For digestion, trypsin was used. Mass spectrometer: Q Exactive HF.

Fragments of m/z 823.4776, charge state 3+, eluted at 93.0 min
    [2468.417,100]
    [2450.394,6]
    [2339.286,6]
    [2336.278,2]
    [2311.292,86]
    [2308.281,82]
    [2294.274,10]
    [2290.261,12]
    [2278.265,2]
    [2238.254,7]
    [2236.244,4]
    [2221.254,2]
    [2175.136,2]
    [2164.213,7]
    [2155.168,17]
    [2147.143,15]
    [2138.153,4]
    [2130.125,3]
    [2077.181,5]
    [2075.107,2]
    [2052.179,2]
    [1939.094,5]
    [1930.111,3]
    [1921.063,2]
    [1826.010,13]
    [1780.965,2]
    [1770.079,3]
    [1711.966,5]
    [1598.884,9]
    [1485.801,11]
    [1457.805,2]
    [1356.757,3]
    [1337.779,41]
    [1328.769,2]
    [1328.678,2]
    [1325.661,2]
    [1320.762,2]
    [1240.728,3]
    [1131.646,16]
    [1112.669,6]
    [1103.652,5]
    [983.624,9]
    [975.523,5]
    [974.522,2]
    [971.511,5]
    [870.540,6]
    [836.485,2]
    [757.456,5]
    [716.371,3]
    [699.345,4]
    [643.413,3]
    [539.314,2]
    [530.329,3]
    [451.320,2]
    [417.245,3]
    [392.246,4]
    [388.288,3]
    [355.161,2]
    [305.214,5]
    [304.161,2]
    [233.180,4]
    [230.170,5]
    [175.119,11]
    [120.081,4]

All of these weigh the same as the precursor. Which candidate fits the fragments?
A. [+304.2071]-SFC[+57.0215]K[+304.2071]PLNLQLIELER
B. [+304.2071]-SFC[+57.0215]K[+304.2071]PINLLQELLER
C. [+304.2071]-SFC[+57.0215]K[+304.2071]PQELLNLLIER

[+304.2071]-SFC[+57.0215]K[+304.2071]PQELLNLLIER, candidate C.

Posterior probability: 99%
Fragment annotation: 2468.417 [parent]; 1337.779 [y11]; 1131.646 [b4]; 1826.010 [b10]; 175.119 [y1]; 1485.801 [b7]; 1598.884 [b8]; 983.624 [y8]; 870.540 [y7]; 1112.669 [y9]; 757.456 [y6]; 1939.094 [b11]; 305.214 [tag ion]; 1711.966 [b9]; 2077.181 [y14]; 1103.652 [a4]; 392.246 [b1]; 699.345 [b3]; 120.081 [F immonium]; 1770.079 [y12]; 1930.111 [y13]; 1240.728 [y10]; 1356.757 [b6]; 530.329 [y4]; 643.413 [y5]; 417.245 [y3]; 304.161 [y2]; 539.314 [b2]; 2052.179 [b12]; 1457.805 [a7]; 355.161 [int. PQE]; 1320.762 [y11-17]; 1328.769 [a6]